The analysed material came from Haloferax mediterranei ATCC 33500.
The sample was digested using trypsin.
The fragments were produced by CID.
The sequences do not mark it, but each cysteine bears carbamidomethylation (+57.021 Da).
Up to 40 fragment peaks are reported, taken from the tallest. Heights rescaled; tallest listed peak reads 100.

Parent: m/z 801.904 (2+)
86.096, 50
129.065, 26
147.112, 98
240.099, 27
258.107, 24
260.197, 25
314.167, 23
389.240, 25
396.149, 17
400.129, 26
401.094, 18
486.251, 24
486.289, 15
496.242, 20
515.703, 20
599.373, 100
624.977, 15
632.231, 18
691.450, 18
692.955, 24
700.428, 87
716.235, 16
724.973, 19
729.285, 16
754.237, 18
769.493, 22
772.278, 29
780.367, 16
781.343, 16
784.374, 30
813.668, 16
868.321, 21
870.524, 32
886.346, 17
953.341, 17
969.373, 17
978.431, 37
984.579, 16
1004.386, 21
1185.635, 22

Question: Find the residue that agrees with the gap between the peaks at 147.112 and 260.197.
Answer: The spacing comes out at 113.085. That corresponds to leucine or isoleucine (L/I), residue mass 113.084.

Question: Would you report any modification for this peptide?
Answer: Modifications to report: none.

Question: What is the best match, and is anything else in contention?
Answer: EQCSNNGITPLELK
Confidence: very likely, 90%

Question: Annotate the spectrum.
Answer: 147.11 is y(1)+, 260.20 is y(2)+, 389.24 is y(3)+, 599.37 is y(5)+, 700.43 is y(6)+, 870.52 is y(8)+, 984.58 is y(9)+, 1185.64 is y(11)+, 258.11 is b(2)+, 240.10 is b(2)-H2O+, 400.13 is b(3)-H2O+, 716.24 is b(6)-NH3+, 772.28 is b(7)-H2O+, 886.35 is b(8)-NH3+, 86.10 is immonium L/I

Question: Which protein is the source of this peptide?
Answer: Phosphate ABC transporter periplasmic substrate-binding protein (pstS2, I3R759), residues 123 to 136.

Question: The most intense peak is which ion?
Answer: m/z 599.373 is due to y(5)+, that is, the last 5 residues (PLELK), charge 1+.

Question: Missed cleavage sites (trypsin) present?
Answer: No site was missed.